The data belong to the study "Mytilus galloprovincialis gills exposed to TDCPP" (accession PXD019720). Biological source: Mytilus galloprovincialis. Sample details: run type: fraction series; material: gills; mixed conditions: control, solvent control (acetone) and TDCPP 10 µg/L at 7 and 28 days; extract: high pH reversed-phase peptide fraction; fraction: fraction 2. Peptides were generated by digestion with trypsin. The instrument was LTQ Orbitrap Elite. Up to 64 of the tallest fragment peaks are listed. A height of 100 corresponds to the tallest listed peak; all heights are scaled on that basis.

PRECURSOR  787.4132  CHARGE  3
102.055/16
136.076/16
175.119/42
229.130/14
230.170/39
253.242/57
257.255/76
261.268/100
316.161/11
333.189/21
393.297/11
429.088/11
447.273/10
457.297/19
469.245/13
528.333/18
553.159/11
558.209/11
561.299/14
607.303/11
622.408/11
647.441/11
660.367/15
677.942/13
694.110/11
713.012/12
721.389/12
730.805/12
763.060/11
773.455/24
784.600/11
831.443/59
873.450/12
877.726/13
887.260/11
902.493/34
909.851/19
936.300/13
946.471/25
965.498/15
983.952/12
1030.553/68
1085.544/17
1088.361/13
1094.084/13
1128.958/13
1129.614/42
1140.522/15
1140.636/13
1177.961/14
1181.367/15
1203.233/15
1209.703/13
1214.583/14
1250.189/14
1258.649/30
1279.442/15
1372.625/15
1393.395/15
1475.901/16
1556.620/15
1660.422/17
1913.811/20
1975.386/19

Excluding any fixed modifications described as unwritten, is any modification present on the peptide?
Yes, it carries a TMT 6/10/11-plex tag on the N-terminus.

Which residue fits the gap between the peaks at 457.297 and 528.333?
A residue mass of 71.037, that of alanine (A), matches the observed gap of 71.036.

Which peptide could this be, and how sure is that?
[TMT6plex]-GVAATSDDREVQELVVESAR (prob. 99%)

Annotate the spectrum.
1030.553 y9, 831.443 b7, 1129.614 y10, 175.119 y1, 230.170 tag ion, 902.493 y8, 946.471 b8, 773.455 y7, 333.189 y3, 457.297 b3, 528.333 b4, 1085.544 b9-17, 102.055 imm. E, 660.367 y6, 229.130 y2-17, 1214.583 b10-17, 561.299 y5, 607.303 b10-18^2+, 316.161 y3-17

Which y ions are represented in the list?
y1, y3, y5, y6, y7, y8, y9 and y10.

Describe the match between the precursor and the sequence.
m/z (calc) = 787.4134; error = -0.2 ppm.